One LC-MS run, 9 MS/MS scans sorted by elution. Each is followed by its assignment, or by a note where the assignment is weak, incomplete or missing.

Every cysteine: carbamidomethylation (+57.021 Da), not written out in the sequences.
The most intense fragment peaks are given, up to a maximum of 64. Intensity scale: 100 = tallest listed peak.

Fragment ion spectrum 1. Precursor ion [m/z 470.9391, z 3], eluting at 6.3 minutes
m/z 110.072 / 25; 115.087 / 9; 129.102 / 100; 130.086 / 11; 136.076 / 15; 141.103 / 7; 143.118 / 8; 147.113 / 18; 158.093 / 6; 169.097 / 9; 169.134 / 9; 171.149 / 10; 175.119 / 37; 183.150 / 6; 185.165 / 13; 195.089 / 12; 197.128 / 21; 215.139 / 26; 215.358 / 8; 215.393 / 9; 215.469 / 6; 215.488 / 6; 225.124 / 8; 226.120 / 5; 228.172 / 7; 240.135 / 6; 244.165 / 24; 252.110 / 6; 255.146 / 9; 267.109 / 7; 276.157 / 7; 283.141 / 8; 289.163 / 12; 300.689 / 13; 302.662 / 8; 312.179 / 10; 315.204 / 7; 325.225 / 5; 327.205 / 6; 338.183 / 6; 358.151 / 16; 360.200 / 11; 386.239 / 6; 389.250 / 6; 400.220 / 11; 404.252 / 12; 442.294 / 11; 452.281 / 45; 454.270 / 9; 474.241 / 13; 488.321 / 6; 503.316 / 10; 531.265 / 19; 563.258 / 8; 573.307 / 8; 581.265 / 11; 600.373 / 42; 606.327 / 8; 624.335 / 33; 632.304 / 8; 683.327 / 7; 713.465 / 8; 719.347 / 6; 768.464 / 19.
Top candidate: ELGDKVPAPVKEK as its M+1 isotope
ID confidence: confident
Alternative assignments: nothing close
Peak labels: 129.102: y1-H2O | 600.373: y5 | 624.335: b6-H2O | 215.139: a2 | 768.464: y7 | 147.113: y1 | 300.689: y5²⁺ | 404.252: y3 | 130.086: y1-NH3 | 400.220: int(GDKV) | 503.316: y4 | 454.270: int(PVKE) | 225.124: b2-H2O | 276.157: y2 | 327.205: y6-H2O²⁺ | 386.239: y3-H2O | 325.225: int(KVP)

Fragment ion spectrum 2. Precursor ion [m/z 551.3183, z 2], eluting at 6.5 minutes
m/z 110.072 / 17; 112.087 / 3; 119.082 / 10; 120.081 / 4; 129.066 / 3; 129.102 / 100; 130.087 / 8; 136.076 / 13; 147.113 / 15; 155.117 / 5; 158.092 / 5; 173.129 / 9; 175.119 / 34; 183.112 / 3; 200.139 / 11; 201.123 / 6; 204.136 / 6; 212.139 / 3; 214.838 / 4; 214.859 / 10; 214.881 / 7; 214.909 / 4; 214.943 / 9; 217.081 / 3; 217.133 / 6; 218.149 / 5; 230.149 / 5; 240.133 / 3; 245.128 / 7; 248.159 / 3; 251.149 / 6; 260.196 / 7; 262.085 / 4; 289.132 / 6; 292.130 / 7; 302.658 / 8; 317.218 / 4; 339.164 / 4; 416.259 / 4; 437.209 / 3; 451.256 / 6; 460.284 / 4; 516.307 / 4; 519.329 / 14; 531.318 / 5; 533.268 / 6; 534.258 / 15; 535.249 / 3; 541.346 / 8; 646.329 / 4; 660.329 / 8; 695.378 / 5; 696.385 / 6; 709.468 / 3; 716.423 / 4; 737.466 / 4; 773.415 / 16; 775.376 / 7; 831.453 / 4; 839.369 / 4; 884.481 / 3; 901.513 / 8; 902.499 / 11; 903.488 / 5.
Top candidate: AKAN(deam)SLAQLGK
ID confidence: probable
Alternative assignments: nothing close
Peak labels: 129.102: y1-H2O | 147.113: y1 | 902.499: y9 | 200.139: b2 | 130.087: y1-NH3 | 204.136: y2 | 716.423: y7 | 831.453: y8 | 516.307: y5 | 317.218: y3 | 183.112: b2-NH3 | 884.481: y9-H2O

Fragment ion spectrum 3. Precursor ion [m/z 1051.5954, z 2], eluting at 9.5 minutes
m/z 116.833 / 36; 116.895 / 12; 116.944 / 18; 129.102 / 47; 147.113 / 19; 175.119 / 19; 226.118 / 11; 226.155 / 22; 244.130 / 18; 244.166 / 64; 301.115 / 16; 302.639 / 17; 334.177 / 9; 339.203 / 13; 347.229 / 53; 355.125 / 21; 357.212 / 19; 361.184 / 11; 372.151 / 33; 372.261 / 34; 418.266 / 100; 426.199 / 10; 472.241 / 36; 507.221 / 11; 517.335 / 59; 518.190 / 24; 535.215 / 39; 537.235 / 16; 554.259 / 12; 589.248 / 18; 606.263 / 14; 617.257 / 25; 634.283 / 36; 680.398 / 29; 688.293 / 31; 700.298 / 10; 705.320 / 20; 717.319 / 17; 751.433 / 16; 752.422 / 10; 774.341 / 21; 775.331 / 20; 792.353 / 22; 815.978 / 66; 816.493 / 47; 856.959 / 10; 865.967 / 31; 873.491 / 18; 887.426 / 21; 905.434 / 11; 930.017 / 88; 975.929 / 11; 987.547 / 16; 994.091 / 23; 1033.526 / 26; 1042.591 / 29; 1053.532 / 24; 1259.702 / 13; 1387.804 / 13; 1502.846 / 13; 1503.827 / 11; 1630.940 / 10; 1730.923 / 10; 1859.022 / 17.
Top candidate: DKLN(deam)KYGRPLLGCTIKPK
ID confidence: probable
Alternative assignments: nothing close
Peak labels: 930.017: b16²⁺ | 815.978: y14²⁺ | 244.166: y2 | 129.102: y1-H2O | 472.241: b4 | 372.261: y3 | 865.967: b15²⁺ | 1042.591: precursor-H2O²⁺ | 226.155: y2-H2O | 147.113: y1 | 357.212: b3 | 244.130: b2 | 873.491: y15²⁺ | 1859.022: b16 | 339.203: b3-H2O | 1502.846: y13 | 226.118: b2-H2O | 856.959: b15-H2O²⁺ | 1730.923: b15 | 1630.940: y14

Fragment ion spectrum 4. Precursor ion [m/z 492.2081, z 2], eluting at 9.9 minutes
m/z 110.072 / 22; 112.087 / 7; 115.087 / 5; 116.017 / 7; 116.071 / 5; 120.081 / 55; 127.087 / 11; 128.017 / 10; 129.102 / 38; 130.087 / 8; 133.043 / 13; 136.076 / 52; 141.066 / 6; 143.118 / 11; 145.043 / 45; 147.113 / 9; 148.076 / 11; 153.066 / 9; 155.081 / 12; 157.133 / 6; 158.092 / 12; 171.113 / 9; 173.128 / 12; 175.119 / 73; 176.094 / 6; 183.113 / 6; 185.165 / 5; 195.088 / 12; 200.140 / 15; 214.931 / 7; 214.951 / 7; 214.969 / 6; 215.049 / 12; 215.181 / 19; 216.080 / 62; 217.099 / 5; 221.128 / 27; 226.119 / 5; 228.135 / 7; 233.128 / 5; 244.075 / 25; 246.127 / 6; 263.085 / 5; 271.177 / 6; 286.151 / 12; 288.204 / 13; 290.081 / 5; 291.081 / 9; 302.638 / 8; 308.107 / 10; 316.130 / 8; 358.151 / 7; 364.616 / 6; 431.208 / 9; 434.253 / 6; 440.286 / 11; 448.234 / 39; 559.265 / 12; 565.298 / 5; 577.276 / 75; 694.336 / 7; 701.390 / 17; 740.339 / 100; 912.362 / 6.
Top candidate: CEEMMKR
ID confidence: possible
Alternative assignments: nothing close
Peak labels: 175.119: y1 | 133.043: a1 | 158.092: y1-NH3 | 694.336: y5 | 112.087: Imm-R-NH3 | 434.253: y3 | 290.081: b2 | 565.298: y4

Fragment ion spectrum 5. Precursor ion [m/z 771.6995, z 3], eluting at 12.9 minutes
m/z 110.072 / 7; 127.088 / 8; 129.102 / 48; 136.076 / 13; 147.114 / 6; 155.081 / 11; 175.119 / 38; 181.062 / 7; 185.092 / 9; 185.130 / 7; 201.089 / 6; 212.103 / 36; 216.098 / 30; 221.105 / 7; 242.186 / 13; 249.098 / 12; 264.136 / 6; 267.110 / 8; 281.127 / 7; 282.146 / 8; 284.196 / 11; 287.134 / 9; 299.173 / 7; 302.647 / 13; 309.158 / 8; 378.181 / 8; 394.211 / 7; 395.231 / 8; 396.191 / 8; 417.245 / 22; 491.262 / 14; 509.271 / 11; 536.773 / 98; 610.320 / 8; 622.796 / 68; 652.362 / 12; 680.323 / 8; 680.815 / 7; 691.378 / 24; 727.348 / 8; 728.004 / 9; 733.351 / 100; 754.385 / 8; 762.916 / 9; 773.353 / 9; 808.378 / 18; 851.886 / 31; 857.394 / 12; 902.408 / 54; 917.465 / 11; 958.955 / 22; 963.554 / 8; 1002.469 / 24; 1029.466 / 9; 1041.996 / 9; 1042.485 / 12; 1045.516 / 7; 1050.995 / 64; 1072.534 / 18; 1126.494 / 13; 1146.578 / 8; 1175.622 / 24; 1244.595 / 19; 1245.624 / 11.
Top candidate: GGPPSLTSANAN(deam)GDAPSERDIER as its M+1 isotope
ID confidence: probable
Alternative assignments: nothing close
Peak labels: 733.351: y21³⁺ | 536.773: y9²⁺ | 622.796: y11²⁺ | 1050.995: y20²⁺ | 902.408: y17²⁺ | 175.119: y1 | 212.103: b3 | 851.886: y16²⁺ | 1002.469: y19²⁺ | 417.245: y3 | 958.955: y18²⁺ | 1244.595: y11 | 808.378: y15²⁺ | 1072.534: y9 | 491.262: b6-H2O | 1042.485: y20-NH3²⁺ | 155.081: int(GP) | 509.271: b6 | 185.092: int(PS) | 287.134: y2-NH3 | 1041.996: y20-H2O²⁺ | 396.191: b5 | 309.158: b4 | 395.231: int(PPSL) | 282.146: int(PPS) | 610.320: b7 | 378.181: b5-H2O | 127.088: int(GP-CO) | 264.136: int(PPS-H2O)

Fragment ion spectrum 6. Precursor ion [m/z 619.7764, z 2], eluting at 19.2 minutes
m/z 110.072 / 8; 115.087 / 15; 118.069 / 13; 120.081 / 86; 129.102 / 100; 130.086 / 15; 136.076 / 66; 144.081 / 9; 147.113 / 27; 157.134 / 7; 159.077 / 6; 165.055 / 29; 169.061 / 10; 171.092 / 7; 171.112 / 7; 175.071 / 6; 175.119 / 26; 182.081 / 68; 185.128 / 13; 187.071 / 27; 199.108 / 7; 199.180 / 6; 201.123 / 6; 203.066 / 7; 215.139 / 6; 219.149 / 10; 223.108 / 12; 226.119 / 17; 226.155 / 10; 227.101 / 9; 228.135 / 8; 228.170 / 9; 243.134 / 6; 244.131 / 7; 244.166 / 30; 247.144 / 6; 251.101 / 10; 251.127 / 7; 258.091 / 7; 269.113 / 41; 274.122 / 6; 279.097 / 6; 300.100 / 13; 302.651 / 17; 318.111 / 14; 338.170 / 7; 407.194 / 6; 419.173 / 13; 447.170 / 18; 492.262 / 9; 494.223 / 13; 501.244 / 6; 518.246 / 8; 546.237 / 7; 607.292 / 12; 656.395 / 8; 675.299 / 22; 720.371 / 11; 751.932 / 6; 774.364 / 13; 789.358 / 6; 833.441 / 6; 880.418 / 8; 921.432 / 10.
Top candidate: EGMFVKN(deam)YSY
ID confidence: confident
Alternative assignments: nothing close
Peak labels: 120.081: Imm-F | 182.081: y1 | 136.076: Imm-Y | 269.113: y2 | 187.071: b2 | 675.299: y5 | 447.170: b4-H2O | 318.111: b3 | 494.223: int(KN(deam)YS) | 774.364: y6 | 300.100: b3-H2O | 219.149: int(FV-CO) | 169.061: b2-H2O | 921.432: y7 | 251.101: y2-H2O | 228.170: int(VK) | 546.237: b5-H2O | 244.131: int(KN(deam)) | 159.077: a2 | 789.358: b7-H2O | 247.144: int(FV) | 407.194: int(KN(deam)Y) | 279.097: int(N(deam)Y)

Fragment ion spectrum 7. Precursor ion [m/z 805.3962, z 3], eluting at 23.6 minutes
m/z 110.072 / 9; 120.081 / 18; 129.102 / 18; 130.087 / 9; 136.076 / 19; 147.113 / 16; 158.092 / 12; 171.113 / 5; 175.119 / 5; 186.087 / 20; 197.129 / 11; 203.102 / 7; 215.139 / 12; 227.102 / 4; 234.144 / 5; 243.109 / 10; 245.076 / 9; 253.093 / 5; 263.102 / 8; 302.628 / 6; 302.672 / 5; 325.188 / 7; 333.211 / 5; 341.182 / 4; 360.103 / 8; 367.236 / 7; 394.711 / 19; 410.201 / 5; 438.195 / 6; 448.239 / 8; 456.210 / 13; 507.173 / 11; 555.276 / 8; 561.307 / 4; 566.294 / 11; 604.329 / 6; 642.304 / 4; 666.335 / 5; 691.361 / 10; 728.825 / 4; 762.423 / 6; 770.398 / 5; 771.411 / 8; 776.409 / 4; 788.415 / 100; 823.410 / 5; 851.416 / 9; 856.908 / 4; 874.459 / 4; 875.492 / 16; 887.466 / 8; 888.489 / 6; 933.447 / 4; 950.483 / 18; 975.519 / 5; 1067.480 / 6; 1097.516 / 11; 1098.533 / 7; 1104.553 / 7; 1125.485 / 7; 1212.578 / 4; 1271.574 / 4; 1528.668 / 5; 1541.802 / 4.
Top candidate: NAGFPHNIVFDEDAVPSGVDVSK
ID confidence: confident
Alternative assignments: nothing close
Peak labels: 788.415: y8 | 186.087: b2 | 394.711: y8²⁺ | 950.483: b9 | 129.102: y1-H2O | 120.081: Imm-F | 147.113: y1 | 456.210: int(PSGVD) | 158.092: a2 | 197.129: int(VP) | 507.173: int(FDED) | 691.361: y7 | 243.109: b3 | 245.076: int(DE) | 110.072: Imm-H | 851.416: b8 | 130.087: y1-NH3 | 448.239: y4 | 263.102: int(FD) | 360.103: int(DED) | 555.276: int(PSGVDV) | 604.329: y6 | 302.672: y6²⁺ | 770.398: y8-H2O | 333.211: y3 | 234.144: y2 | 171.113: int(AV) | 728.825: b13²⁺ | 933.447: b9-NH3 | 341.182: int(VPSG) | 1212.578: b11

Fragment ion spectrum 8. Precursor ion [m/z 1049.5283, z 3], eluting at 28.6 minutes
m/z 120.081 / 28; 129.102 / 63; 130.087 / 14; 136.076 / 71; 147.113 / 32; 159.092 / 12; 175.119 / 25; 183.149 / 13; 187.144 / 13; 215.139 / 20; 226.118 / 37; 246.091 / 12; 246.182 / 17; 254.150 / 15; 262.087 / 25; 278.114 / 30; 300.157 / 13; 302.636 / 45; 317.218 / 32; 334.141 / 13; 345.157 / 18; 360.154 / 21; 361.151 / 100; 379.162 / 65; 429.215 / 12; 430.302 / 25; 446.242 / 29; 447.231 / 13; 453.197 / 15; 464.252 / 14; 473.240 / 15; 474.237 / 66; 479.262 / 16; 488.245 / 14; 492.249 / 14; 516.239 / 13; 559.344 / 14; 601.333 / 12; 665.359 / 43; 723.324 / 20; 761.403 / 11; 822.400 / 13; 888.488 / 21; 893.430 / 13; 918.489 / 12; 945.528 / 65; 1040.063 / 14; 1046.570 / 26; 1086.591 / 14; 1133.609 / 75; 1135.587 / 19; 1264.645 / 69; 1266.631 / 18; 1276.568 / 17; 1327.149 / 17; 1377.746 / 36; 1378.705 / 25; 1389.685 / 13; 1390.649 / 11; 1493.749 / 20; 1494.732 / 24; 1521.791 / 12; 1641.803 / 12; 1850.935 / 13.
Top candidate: GGYTISDNSTGNKPDFIIMSTGSELEIAVK as its M+2 isotope
ID confidence: probable
Alternative assignments: nothing close
Peak labels: 361.151: b4-H2O | 1133.609: y11 | 136.076: Imm-Y | 1264.645: y12 | 474.237: b5-H2O | 945.528: y9 | 379.162: b4 | 129.102: y1-H2O | 1377.746: y13 | 147.113: y1 | 317.218: y3 | 278.114: b3 | 120.081: Imm-F | 1046.570: y10 | 430.302: y4 | 888.488: y8 | 360.154: int(PDF) | 215.139: int(TI) | 1327.149: y25²⁺ | 246.182: y2 | 473.240: int(PDFI) | 559.344: y5 | 130.087: y1-NH3 | 492.249: b5 | 464.252: a5 | 187.144: int(TI-CO)

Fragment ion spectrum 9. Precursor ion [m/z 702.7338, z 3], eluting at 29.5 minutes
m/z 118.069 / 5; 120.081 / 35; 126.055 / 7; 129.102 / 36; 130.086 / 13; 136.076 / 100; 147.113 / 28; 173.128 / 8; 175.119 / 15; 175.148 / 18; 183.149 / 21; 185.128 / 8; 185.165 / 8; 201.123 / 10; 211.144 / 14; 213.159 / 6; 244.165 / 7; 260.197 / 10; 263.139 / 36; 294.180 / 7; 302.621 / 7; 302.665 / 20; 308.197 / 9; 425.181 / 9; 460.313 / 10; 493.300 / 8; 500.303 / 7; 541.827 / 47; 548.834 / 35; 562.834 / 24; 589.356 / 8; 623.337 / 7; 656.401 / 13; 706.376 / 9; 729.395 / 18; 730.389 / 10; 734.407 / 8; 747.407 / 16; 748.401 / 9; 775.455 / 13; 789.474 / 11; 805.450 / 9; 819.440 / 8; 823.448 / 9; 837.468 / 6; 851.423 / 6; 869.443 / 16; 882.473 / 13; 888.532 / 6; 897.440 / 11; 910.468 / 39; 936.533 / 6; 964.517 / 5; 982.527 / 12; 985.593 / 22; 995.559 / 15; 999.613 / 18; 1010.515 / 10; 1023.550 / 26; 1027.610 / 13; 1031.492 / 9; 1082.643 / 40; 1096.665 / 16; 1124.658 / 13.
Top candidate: unassigned

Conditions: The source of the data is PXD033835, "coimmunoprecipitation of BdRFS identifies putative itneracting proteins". The specimen is from Brachypodium distachyon. The sample: material: leaf; health: healthy; extract: co-immunoprecipitation eluate, in-gel trypsin digest. Peptides were produced with trypsin as the protease. The instrument was Q Exactive HF, and the fragmentation method was HCD.